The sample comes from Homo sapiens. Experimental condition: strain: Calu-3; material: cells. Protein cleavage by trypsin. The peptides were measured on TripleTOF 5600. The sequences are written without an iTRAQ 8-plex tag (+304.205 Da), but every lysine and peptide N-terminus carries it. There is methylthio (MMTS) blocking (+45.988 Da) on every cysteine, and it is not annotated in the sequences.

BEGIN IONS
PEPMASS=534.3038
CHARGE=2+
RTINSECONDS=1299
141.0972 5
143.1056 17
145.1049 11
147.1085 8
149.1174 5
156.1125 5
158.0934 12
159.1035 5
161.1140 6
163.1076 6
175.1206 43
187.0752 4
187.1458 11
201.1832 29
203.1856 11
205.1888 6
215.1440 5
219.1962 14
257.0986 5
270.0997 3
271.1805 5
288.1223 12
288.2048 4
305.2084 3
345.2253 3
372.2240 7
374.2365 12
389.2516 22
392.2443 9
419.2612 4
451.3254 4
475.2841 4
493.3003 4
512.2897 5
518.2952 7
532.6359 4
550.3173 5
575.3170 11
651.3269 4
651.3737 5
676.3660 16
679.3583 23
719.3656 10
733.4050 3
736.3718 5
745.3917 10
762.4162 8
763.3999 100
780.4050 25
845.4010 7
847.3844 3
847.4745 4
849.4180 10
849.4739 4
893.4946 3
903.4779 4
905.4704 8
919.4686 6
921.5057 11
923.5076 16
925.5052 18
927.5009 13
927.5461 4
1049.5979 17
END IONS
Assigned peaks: 175.1206 [y1], 288.2048 [y2], 389.2516 [y3], 518.2952 [y4], 575.3170 [y5], 676.3660 [y6], 392.2443 [b1], 493.3003 [b2], 550.3173 [b3], 679.3583 [b4], 780.4050 [b5], 893.4946 [b6], 158.0934 [y1-NH3], 271.1805 [y2-NH3], 372.2240 [y3-NH3], 475.2841 [b2-H2O], 288.1223 [int. TGE]
Possible sequences:
  STGETIR (99%)
Formula: C37[13C]7H78N13[15N]O16 | Theoretical neutral mass: 1066.5925 Da | Error: +0.5 ppm | Matched intensity: 32% | Bond coverage: 6 of 6 | Observed mass: 1066.593 Da | Order taken from the database: none